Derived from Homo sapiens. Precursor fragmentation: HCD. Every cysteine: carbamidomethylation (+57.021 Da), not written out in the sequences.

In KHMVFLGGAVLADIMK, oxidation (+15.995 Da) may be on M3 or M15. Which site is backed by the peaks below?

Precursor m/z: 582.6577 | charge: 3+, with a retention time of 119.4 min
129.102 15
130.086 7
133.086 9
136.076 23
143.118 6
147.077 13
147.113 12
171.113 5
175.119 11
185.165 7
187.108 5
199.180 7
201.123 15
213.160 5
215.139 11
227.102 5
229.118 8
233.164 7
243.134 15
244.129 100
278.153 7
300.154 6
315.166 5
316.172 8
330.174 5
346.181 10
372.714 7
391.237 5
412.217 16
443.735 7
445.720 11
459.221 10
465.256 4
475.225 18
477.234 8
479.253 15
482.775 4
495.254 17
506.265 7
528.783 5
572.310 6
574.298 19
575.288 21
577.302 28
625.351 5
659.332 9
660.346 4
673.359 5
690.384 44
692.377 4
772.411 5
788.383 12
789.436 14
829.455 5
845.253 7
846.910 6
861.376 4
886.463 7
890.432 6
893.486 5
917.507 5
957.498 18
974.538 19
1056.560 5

The modified site is M3, giving KHM[Oxidation]VFLGGAVLADIMK. Ion evidence (y_5 at 577.302, y_6 at 690.384 and y_10 at 974.538) fits M3, not M15.

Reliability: 99%
Fragment ions: y_1-H2O = 129.102, y_1-NH3 = 130.086, y_1 = 147.113, y_2 = 278.153, internal LAD = 300.154, b_5 2+ = 330.174, y_3 = 391.237, b_8 2+ = 443.735, b_9 2+ = 479.253, y_4 = 506.265, b_10 2+ = 528.783, y_5 = 577.302, b_5 = 659.332, y_6-NH3 = 673.359, y_6 = 690.384, b_6 = 772.411, b_8 = 886.463, y_9 = 917.507, b_9 = 957.498, y_10 = 974.538, b_10 = 1056.560